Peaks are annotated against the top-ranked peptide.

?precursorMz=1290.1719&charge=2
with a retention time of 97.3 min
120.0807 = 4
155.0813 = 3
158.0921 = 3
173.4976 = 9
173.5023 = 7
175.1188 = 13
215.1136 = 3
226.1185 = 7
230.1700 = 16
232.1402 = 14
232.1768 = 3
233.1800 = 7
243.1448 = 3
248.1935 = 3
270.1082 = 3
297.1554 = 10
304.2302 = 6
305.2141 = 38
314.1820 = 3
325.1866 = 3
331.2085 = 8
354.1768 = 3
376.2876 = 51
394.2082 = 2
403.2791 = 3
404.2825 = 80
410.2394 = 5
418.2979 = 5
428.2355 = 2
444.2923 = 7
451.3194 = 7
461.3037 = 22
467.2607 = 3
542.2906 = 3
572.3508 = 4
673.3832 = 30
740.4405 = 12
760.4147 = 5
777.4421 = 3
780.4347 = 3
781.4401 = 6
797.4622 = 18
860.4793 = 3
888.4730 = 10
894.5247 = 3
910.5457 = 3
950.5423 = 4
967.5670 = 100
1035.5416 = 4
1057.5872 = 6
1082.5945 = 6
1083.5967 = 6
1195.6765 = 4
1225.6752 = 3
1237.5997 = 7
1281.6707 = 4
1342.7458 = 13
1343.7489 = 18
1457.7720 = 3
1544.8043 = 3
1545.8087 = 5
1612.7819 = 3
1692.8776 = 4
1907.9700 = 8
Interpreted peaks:
  175.1188 y1+
  232.1402 y2+
  331.2085 y3+
  444.2923 y4+
  572.3508 y5+
  740.4405 y7+
  797.4622 y8+
  910.5457 y9+
  967.5670 y10+
  1082.5945 y11+
  1195.6765 y12+
  1342.7458 y13+
  1457.7720 y14+
  1544.8043 y15+
  404.2825 b1+
  461.3037 b2+
  673.3832 b4+
  760.4147 b5+
  888.4730 b6+
  1035.5416 b7+
  1237.5997 b9+
  1612.7819 b12+
  158.0921 y1-NH3+
  215.1136 y2-NH3+
  314.1820 y3-NH3+
  780.4347 y8-NH3+
  950.5423 y10-NH3+
  376.2876 a1+
  860.4793 a6+
  1281.6707 parent-NH3++
  155.0813 int(GP)
  226.1185 int(GPA)
  270.1082 int(GPD)
  297.1554 int(PAQ)
  325.1866 int(GLGP)
  354.1768 int(GPAQ)
  410.2394 int(PAQL)
  120.0807 Imm-F
  305.2141 tag ion
  1083.5967 y11+ 13C
  1343.7489 y13+ 13C
  1545.8087 y15+ 13C
Leading candidate: [TMTpro]-VGPDSQFSDFLDGLGPAQLVGR 99%
PTMs: a TMTpro tag on the N-terminus | Calculated mass: 2578.3352 Da | Error: -2.3 ppm | Cleavages seen: 19 of 21 | Protein match: Regulating synaptic membrane exocytosis protein 1 (Rims1, Q9JIR4) | Position in protein: 1433-1454 | Taxon: Rattus norvegicus | Precursor neutral mass: 2578.329 Da | Stretches of unproven order: P3-D4, P16-A17

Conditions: Sample source (organism): Rattus norvegicus. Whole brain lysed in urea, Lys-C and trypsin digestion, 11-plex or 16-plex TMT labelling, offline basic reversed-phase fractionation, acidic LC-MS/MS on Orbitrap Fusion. Conditions of this sample: material: whole brain. The proteins had been digested by trypsin. The measurements used Orbitrap Fusion as the mass spectrometer and HCD for fragmentation.